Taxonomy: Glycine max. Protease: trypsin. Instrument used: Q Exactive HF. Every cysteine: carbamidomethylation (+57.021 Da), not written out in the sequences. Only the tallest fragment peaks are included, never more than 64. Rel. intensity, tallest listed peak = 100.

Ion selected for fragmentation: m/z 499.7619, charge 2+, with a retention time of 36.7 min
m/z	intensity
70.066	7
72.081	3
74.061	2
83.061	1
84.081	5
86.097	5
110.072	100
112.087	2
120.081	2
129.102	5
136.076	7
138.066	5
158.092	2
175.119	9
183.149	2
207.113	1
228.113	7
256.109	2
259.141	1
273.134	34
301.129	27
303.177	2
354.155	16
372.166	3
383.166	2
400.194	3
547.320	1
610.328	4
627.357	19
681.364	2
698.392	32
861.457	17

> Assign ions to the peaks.
175.119 [y1]; 303.177 [y2]; 627.357 [y5]; 698.392 [y6]; 861.457 [y7]; 301.129 [b2]; 372.166 [b3]; 158.092 [y1-NH3]; 400.194 [y3-NH3]; 610.328 [y5-NH3]; 681.364 [y6-NH3]; 354.155 [b3-H2O]; 273.134 [a2]; 70.066 [P immonium]; 86.097 [L/I immonium]; 110.072 [H immonium]; 112.087 [R-NH3 immonium]; 136.076 [Y immonium]

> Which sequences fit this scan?
HYAPINQR [almost certain, 99%]

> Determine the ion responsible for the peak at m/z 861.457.
m/z 861.457 = y7; the last 7 residues (YAPINQR), charge 1+.

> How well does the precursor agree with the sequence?
The m/z should be 499.7620 in theory, so the error is -0.1 ppm.

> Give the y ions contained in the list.
y1, y2, y5, y6 and y7.